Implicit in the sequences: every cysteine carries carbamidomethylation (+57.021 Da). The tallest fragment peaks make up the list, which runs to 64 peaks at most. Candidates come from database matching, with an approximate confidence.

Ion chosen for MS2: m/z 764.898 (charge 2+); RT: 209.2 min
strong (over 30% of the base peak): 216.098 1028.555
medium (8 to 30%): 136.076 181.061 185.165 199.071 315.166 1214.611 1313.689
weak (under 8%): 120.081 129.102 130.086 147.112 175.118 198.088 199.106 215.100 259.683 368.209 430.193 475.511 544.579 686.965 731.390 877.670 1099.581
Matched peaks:
129.102  y1-18
130.086  y1-17
147.112  y1
198.088  b2-18
199.071  b2-17
215.100  internal-VD
216.098  b2
315.166  b3
430.193  b4
731.390  y6
1028.555  y9
1099.581  y10
1214.611  y11
1313.689  y12
Candidates:
* SQVDAPSIDLDQIK	high
Monoisotopic mass: 1527.7781 Da; Intensity explained: 71%; Bonds covered: 6 of 13; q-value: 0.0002; From protein: Arf-GAP domain-containing protein (TRIADDRAFT_64381, B3SC19); Order not fixed by the main ion series: S1-Q2, P6-I8, D9-I13

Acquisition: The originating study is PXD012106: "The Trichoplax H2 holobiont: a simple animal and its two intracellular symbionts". Sampled organism(s): Trichoplax sp. H2. Metaproteomics of whole Trichoplax H2 animals hosting two intracellular bacterial symbionts. Pooled samples of 10 or 30 individuals were analysed to characterise symbiont physiology. No experimental contrast between conditions is designed. The enzyme used for digestion was trypsin. Data were collected with HCD fragmentation on Q Exactive.